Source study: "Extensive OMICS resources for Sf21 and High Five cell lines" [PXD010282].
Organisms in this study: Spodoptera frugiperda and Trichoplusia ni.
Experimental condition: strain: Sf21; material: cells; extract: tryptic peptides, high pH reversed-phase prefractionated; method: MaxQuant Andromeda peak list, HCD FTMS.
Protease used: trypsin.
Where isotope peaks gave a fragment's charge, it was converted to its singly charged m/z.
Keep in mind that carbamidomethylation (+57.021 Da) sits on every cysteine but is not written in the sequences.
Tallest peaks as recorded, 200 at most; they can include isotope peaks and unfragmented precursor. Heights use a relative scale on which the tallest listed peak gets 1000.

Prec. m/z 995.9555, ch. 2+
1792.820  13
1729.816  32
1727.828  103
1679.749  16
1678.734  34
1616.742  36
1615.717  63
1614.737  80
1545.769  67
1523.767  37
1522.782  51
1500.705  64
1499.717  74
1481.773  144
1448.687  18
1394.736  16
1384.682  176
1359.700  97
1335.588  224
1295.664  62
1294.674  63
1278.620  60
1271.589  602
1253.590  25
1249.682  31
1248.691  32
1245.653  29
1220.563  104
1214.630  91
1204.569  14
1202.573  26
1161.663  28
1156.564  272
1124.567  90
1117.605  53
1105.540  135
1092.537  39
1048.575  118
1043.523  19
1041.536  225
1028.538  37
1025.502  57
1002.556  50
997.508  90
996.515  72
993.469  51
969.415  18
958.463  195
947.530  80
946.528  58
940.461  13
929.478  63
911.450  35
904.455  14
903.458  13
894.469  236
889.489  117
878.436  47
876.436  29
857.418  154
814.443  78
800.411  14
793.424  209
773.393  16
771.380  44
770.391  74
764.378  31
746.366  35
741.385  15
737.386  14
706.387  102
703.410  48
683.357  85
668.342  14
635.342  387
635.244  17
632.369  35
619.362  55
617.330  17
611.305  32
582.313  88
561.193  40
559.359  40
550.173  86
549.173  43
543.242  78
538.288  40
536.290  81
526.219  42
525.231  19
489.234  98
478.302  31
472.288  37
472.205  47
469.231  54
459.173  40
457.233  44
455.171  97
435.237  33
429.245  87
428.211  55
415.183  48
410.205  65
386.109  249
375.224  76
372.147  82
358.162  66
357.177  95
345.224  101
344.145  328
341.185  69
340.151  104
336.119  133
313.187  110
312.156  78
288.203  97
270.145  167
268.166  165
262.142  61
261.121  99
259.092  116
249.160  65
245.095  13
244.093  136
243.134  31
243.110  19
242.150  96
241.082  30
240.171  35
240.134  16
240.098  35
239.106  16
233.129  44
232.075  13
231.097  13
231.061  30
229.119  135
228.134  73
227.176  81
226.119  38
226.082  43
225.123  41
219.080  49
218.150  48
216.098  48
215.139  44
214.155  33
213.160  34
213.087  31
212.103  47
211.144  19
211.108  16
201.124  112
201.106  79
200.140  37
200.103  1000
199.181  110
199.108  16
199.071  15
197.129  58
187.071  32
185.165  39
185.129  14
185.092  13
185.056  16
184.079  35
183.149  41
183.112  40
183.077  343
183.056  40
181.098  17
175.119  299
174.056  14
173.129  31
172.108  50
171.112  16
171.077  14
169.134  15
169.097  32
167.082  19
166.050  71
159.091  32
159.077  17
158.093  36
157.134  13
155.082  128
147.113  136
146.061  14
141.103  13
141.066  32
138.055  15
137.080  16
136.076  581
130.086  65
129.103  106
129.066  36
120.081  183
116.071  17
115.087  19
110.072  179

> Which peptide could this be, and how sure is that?
AQLDDIDDFTSSFTM(+15.99)IR
ID confidence: very high

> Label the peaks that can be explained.
- imm F, 120.081
- y1-NH3, 158.093
- a2, 172.108
- y1, 175.119
- b2-NH3, 183.077
- b2-NH3 M+1, 184.079
- b2, 200.103
- b2 M+1, 201.106
- y2, 288.203
- b3, 313.187
- int LDD, 344.145
- int QLD, 357.177
- b4-H2O, 410.205
- b4, 428.211
- y3, 435.237
- int LDDI, 457.233
- int DDID, 459.173
- int QLDD, 472.205
- y4-CH4SO, 472.288
- b5-H2O, 525.231
- b5-NH3, 526.219
- y4, 536.290
- b5, 543.242
- y5, 683.357
- y6-CH4SO, 706.387
- y6, 770.391
- y7-CH4SO, 793.424
- y7, 857.418
- y8-CH4SO, 894.469
- y8-H2O, 940.461
- y8, 958.463
- y9-CH4SO, 1041.536
- y9, 1105.540
- y10-CH4SO, 1156.564
- y10, 1220.563
- y11-CH4SO, 1271.589
- y11, 1335.588
- y12-CH4SO, 1384.682
- y12, 1448.687
- y14-CH4SO, 1614.737
- y14, 1678.734
- y14 M+1, 1679.749

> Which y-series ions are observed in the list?
y1, y2, y3, y4, y5, y6, y7, y8, y9, y10, y11, y12 and y14.

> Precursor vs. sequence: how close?
Calculated m/z 995.9568 implies an error of -1.3 ppm.

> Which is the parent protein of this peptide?
ADP-ribosylation factor GTPase-activating protein 2 (LOC118271031, A0A9R0D700, Spodoptera frugiperda), residues 327 to 343 (not unique: other genes encoding it, 1).